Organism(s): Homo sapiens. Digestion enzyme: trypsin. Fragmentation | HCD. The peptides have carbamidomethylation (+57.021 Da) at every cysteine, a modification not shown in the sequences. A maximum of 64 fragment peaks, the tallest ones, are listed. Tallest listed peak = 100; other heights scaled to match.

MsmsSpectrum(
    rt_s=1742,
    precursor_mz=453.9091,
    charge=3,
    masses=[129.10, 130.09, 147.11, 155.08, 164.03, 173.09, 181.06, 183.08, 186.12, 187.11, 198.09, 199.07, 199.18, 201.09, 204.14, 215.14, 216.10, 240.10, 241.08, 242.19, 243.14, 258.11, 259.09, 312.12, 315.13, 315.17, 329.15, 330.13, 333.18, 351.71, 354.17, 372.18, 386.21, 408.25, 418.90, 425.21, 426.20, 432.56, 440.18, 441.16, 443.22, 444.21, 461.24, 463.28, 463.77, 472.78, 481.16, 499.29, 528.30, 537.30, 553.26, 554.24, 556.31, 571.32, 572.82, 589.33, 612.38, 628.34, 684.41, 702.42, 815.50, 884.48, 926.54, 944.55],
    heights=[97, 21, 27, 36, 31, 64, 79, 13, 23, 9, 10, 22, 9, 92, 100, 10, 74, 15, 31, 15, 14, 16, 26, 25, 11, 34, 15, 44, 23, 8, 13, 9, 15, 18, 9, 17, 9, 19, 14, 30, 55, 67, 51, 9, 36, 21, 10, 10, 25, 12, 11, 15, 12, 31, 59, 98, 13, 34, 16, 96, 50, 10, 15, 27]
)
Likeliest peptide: SQAEQ[Deamidated]LLKQEGK
Chance of being right: 99%
PTMs: deamidation on Q5; Mass error: +1.0 ppm; Cleavages seen: 10 of 11; Source protein: Tyrosine-protein kinase BTK (BTK, Q06187); Residues: 289-300; Protein's organism: Homo sapiens; Neutral mass: 1358.705 Da; Order taken from the database: S1-Q2
Explained peaks:
y1-H2O: 129.10
y1-NH3: 130.09
y1: 147.11
internal-AE-CO: 173.09
internal-AE-H2O: 183.08
y2-H2O: 186.12
y2-NH3: 187.11
b2-H2O: 198.09
b2-NH3: 199.07
internal-AE: 201.09
y2: 204.14
internal-Q[Deamidated]L-CO: 215.14
b2: 216.10
internal-QE-H2O: 240.10
internal-EQ[Deamidated]-H2O: 241.08
internal-LK: 242.19
internal-Q[Deamidated]L: 243.14
internal-QE: 258.11
internal-EQ[Deamidated]: 259.09
internal-AEQ[Deamidated]-H2O: 312.12
internal-QEG: 315.13
y3-H2O: 315.17
internal-QAE: 329.15
internal-AEQ[Deamidated]: 330.13
y3: 333.18
y6^2+: 351.71
internal-EQ[Deamidated]L-H2O: 354.17
internal-EQ[Deamidated]L: 372.18
internal-KQE: 386.21
y7^2+: 408.25
y4-H2O: 443.22
y4-NH3: 444.21
y4: 461.24
y8-H2O^2+: 463.77
y8^2+: 472.78
internal-LKQE: 499.29
y9-H2O^2+: 528.30
y9^2+: 537.30
y5-H2O: 571.32
y10^2+: 572.82
y5: 589.33
y11-NH3^2+: 628.34
y6-H2O: 684.41
y6: 702.42
y7: 815.50
y8-H2O: 926.54
y8: 944.55